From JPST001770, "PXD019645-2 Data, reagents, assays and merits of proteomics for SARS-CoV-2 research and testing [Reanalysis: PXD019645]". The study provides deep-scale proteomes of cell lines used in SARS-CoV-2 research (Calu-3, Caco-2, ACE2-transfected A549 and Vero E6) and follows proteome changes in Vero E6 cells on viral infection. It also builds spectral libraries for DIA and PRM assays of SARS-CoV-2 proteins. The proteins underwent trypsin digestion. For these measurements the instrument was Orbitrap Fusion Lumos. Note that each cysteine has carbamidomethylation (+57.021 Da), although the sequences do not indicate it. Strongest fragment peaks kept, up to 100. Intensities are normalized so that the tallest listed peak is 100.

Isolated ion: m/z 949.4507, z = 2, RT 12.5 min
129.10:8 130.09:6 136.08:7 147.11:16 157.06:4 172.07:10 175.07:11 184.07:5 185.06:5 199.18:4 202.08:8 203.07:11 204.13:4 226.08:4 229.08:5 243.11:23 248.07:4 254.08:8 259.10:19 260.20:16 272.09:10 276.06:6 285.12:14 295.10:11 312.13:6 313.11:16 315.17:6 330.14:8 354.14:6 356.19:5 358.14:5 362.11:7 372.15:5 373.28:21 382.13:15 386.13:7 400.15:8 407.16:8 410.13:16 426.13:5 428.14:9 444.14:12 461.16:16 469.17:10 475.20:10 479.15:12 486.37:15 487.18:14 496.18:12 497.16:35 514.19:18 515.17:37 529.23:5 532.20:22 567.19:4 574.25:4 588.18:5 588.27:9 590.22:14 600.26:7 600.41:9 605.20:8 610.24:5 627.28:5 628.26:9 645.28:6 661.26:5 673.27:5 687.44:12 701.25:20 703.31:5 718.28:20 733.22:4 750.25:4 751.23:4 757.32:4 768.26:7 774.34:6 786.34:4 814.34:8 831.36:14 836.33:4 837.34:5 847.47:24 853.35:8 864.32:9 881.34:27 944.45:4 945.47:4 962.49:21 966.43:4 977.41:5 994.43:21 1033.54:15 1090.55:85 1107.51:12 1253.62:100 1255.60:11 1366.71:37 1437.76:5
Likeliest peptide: DSSNGAIYGADCSNILLK
Certainty: 0.99
Formula: C79H128N22O30S | Explained intensity: 57% | Bonds covered: 14 of 17 | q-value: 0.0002 | Neutral mass: 1896.887 Da
Peak assignments: 129.10 is y1-H2O+; 130.09 is y1-NH3+; 136.08 is imm. Y; 147.11 is y1+; 172.07 is internal NG; 175.07 is a2+; 184.07 is internal SN-H2O; 185.06 is b2-H2O+; 202.08 is internal SN; 203.07 is b2+; 243.11 is internal NGA; 248.07 is internal CS; 259.10 is internal SNG; 260.20 is y2+; 272.09 is b3-H2O+; 276.06 is internal DC; 315.17 is internal SNI; 330.14 is internal SNGA; 356.19 is internal NGAI; 362.11 is internal CSN; 373.28 is y3+; 386.13 is b4-H2O+; 407.16 is internal YGAD; 444.14 is b5-NH3+; 461.16 is b5+; 475.20 is internal CSNI; 486.37 is y4+; 514.19 is b6-H2O+; 515.17 is b6-NH3+; 532.20 is b6+; 600.41 is y5+; 627.28 is b7-H2O+; 628.26 is b7-NH3+; 645.28 is b7+; 687.44 is y6+; 847.47 is y7+; 945.47 is y8-NH3+; 962.49 is y8+; 1033.54 is y9+; 1090.55 is y10+; 1253.62 is y11+; 1366.71 is y12+; 1437.76 is y13+